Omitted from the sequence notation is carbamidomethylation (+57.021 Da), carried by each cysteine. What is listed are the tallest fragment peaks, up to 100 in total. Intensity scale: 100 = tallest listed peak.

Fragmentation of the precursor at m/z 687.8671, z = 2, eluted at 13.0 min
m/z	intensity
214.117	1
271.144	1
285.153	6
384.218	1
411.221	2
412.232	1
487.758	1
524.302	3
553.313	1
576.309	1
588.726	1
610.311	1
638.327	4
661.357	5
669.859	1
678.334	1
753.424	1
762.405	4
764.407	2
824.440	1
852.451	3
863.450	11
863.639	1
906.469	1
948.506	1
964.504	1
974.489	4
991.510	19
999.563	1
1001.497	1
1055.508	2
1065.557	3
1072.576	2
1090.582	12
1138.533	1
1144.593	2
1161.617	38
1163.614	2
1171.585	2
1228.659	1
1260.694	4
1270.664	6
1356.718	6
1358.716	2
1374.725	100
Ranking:
- NVAVQTTHITYK	confident, 99%
Precursor mass error: -7.8 ppm
Cleavages seen: 10 of 11
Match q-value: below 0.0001
Source protein: Replication protein A 32 kDa subunit (PDIGIT_LOCUS528, A0A9W4U4G4)
Matched peaks:
411.22	y3 +TYK
524.30	y4 +I
661.36	y5 +H
762.41	y6 +T
863.45	y7 +T
991.51	y8 +Q
1090.58	y9 +V
1161.62	y10 +A
1260.69	y11 +V
214.12	b2 +NV
285.15	b3 +A
384.22	b4 +V
964.50	b9
1065.56	b10 +T
974.49	y8-NH3
1072.58	y9-H2O
1144.59	y10-NH3
1374.73	prec

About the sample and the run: Organism: Periconia digitata. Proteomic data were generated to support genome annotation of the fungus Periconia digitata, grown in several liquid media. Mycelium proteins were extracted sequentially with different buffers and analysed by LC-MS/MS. Sample conditions: strain: Y3 (CNCM I-4278); material: mycelium. Protease used: trypsin. Recorded on timsTOF Pro.